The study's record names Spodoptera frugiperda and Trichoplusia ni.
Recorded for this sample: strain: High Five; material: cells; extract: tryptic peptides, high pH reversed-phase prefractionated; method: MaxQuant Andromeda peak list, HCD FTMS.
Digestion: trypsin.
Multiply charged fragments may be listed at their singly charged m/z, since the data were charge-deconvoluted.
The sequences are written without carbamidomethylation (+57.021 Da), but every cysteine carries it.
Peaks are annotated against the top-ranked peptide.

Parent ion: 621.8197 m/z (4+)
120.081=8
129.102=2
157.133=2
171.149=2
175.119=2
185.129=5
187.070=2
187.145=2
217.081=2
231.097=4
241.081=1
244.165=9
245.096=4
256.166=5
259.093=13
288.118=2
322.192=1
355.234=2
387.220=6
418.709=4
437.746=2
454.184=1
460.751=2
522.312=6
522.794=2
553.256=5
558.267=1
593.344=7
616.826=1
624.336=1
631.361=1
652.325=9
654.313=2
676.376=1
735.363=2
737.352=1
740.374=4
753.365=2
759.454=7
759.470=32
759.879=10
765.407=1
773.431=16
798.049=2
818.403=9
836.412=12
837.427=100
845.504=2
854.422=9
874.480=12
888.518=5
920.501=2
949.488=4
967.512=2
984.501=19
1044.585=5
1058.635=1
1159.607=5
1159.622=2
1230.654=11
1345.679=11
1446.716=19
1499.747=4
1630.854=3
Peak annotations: 244.165 y2 +PK; 759.454 y6; 874.480 y7 +D; 437.746 y7++; 1044.585 y9 +GI; 522.794 y9++; 1159.607 y10 +D; 1230.654 y11 +A; 1345.679 y12 +D; 1446.716 y13 +T; 1630.854 y15 +IA; 553.256 b5; 652.325 b6 +V; 753.365 b7 +T; 854.422 b8 +T; 967.512 b9 +I; 129.102 y1-H2O; 1499.747 y14-H2O; 735.363 b7-H2O; 836.412 b8-H2O; 418.709 b8-H2O++; 949.488 b9-H2O; 654.313 b13-H2O++; 171.149 a2; 288.118 internal ATD; 454.184 internal VCHG
Possible peptides:
- VVCHGVTTIATDADGIDPYRVPK 0.99
Modifications: only the fixed ones
Chemical formula: C108H174N30O35S
Theoretical neutral mass: 2483.2479 Da
Error: +0.7 ppm
Intensity explained: 34%
Bonds covered: 13 of 22
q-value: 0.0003
Taxon: Trichoplusia ni
Precursor neutral mass: 2483.250 Da
Residues the ladder does not order: V1-G5, G15-I16, P18-V21, P22-K23